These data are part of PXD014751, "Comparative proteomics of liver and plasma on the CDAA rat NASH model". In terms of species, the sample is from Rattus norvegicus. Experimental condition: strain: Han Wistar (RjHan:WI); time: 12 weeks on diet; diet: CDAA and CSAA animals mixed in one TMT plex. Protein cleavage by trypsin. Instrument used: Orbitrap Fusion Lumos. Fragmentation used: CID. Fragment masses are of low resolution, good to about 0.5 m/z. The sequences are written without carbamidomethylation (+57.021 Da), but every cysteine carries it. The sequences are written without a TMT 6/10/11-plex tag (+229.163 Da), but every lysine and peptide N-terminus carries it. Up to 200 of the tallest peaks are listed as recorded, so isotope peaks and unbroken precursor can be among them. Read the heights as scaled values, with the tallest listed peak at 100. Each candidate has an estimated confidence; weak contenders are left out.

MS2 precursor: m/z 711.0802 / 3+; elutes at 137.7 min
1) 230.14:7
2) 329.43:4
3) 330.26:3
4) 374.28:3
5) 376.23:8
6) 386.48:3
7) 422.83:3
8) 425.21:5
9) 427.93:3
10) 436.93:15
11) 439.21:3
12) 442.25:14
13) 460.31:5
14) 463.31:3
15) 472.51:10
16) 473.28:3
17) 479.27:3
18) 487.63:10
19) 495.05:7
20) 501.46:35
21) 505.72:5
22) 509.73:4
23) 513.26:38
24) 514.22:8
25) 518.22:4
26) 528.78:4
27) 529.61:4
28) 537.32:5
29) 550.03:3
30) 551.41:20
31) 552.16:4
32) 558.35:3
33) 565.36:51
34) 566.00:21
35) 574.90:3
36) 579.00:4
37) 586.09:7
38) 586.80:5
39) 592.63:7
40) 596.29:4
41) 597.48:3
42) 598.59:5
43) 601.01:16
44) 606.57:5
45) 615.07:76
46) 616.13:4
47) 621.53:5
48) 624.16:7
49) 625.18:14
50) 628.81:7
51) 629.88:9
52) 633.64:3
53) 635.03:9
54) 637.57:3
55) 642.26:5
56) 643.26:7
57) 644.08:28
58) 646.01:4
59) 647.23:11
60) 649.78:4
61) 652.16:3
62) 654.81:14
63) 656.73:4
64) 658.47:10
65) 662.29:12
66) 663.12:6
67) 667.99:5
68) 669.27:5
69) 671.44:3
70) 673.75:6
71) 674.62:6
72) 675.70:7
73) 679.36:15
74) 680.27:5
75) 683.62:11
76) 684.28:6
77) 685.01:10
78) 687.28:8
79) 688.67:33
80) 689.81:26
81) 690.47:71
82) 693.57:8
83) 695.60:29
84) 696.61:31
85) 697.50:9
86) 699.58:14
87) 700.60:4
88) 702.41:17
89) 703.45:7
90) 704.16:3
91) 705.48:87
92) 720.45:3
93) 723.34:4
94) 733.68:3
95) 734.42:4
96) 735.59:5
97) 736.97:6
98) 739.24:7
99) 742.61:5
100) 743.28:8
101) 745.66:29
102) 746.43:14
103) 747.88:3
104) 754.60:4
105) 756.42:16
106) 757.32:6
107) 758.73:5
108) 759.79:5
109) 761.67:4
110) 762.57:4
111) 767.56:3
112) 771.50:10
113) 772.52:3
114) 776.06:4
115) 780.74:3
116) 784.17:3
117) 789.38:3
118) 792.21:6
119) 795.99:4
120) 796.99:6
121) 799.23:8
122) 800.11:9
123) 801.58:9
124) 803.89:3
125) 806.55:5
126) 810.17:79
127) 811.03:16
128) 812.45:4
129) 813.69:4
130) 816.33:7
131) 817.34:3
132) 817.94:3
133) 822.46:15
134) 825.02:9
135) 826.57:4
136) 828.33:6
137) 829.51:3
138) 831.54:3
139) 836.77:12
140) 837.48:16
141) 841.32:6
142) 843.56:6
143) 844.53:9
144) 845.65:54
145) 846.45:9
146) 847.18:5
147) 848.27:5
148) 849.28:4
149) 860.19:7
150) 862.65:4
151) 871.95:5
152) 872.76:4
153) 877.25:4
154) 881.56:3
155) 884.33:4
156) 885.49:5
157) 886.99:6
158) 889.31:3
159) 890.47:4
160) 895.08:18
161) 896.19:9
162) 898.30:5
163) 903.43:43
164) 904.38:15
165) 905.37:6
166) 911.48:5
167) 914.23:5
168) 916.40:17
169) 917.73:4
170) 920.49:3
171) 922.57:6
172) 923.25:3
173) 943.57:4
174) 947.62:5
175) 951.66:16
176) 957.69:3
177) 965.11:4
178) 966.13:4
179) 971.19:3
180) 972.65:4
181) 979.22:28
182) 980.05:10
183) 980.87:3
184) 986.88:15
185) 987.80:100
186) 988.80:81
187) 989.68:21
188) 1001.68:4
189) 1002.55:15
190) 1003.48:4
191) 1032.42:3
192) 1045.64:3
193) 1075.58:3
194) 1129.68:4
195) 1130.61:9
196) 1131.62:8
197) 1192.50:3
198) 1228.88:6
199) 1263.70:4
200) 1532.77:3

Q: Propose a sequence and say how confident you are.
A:
- AKLTEQVFNEAPGIR: firm, 99%

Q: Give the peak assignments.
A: 436.93: b4++; 442.25: y4; 501.46: b5++; 513.26: y5; 514.22: y5 isotope; 565.36: b6++; 566.00: y10++; 615.07: b7++; 642.26: y6; 658.47: b2; 688.67: b8++; 705.48: prec-H2O+++; 745.66: b9++; 756.42: y7; 757.32: y7 isotope; 771.50: b3; 772.52: b3 isotope; 810.17: b10++; 845.65: b11++; 903.43: y8; 904.38: y8 isotope; 916.40: y14++; 979.22: b14++; 1001.68: b5; 1002.55: y9; 1003.48: y9 isotope; 1129.68: b6; 1130.61: y10; 1228.88: b7

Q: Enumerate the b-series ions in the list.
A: b2, b3, b4, b5, b6, b7, b8, b9, b10, b11 and b14.

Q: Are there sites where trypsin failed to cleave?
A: No cut occurred after K2, so the count is 1.